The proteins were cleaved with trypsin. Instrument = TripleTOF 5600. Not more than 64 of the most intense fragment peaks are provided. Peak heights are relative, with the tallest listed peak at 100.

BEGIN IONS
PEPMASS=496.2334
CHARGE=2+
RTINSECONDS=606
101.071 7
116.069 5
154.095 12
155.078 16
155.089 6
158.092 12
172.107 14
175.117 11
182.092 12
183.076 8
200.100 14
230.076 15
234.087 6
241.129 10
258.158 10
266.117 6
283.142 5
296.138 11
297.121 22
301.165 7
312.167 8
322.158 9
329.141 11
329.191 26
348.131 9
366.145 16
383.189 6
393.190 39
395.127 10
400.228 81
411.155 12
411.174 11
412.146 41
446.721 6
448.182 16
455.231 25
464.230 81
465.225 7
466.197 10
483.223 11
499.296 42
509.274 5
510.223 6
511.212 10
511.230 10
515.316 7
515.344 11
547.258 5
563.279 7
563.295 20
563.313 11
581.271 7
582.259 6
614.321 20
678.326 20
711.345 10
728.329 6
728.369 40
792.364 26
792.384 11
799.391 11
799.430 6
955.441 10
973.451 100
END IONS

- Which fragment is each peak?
  m/z 175.12: y1+
m/z 322.16: y2+
m/z 393.19: y3+
m/z 464.23: y4+
m/z 563.30: y5+
m/z 678.33: y6+
m/z 792.36: y7+
m/z 200.10: b2+
m/z 158.09: y1-NH3+
m/z 258.16: y2-CH4SO+
m/z 329.19: y3-CH4SO+
m/z 400.23: y4-CH4SO+
m/z 499.30: y5-CH4SO+
m/z 614.32: y6-CH4SO+
m/z 728.37: y7-CH4SO+
m/z 182.09: b2-H2O+
m/z 183.08: b2-NH3+
m/z 296.14: b3-H2O+
m/z 297.12: b3-NH3+
m/z 411.16: b4-H2O+
m/z 412.15: b4-NH3+
m/z 510.22: b5-H2O+
m/z 511.21: b5-NH3+
m/z 581.27: b6-H2O+
m/z 582.26: b6-NH3+
m/z 101.07: a1+
m/z 172.11: a2+

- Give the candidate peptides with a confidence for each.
  * QANDVAAM[Oxidation]R 0.99